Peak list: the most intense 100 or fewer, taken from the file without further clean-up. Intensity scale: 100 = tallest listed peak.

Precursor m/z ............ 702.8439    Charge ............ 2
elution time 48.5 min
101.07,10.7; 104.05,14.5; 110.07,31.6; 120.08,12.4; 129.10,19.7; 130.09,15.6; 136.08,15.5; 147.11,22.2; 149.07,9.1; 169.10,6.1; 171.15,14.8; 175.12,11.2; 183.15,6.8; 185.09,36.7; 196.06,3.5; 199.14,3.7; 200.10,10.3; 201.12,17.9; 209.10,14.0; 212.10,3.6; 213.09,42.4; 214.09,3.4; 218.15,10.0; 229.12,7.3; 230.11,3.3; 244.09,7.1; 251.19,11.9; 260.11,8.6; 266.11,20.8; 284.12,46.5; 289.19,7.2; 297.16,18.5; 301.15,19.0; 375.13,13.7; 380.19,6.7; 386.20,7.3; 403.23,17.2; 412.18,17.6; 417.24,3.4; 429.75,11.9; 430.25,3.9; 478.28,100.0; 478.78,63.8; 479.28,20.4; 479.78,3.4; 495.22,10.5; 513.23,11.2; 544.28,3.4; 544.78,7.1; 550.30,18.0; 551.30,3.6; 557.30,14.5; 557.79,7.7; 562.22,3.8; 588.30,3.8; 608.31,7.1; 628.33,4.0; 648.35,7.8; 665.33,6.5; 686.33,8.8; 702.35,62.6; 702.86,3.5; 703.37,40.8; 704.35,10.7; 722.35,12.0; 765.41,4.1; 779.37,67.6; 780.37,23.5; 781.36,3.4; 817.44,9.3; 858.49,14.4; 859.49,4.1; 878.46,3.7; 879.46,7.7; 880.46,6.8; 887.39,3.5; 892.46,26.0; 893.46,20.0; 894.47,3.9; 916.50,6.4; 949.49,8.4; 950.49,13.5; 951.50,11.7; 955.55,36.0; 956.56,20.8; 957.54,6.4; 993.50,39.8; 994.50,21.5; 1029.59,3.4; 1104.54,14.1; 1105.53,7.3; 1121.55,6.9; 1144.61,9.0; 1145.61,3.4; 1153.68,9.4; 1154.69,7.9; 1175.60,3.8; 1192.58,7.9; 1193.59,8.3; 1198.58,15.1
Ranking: {"DPAQTLGGDFNAAK": 0.99}
Modified residues: none
Molecular formula: C60H93N17O22
Mass error: +3.7 ppm
Intensity explained: 46%
Bonds covered: 12 of 13
Organism: Drosophila melanogaster
Measured neutral mass: 1403.673 Da
Residues the ladder does not order: D1-P2
Marked peaks: 101.07: imm Q, 120.08: imm F, 129.10: y(1)-H2O, 130.09: y(1)-NH3, 147.11: y(1), 169.10: internal PA, 185.09: a(2), 200.10: internal AQ, 201.12: y(2)-NH3, 212.10: internal QT-H2O, 213.09: b(2), 214.09: b(2) isotope, 218.15: y(2), 230.11: internal QT, 266.11: b(3)-H2O, 284.12: b(3), 289.19: y(3), 297.16: internal PAQ, 301.15: internal AQT, 386.20: y(4)-NH3, 403.23: y(4), 412.18: b(4), 495.22: b(5)-H2O, 513.23: b(5), 550.30: y(5), 551.30: y(5) isotope, 608.31: b(6)-H2O, 665.33: y(6), 722.35: y(7), 779.37: y(8), 780.37: y(8) isotope, 892.46: y(9), 893.46: y(9) isotope, 894.47: y(9) 2nd isotope, 993.50: y(10), 994.50: y(10) isotope, 1104.54: y(11)-NH3, 1121.55: y(11), 1192.58: y(12), 1193.59: y(12) isotope

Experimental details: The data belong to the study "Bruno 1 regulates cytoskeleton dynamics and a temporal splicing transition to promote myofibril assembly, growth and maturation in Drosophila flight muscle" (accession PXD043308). Taxon: Drosophila melanogaster. Enzyme used for proteolysis: trypsin. How were the spectra acquired? On Q Exactive HF, using HCD.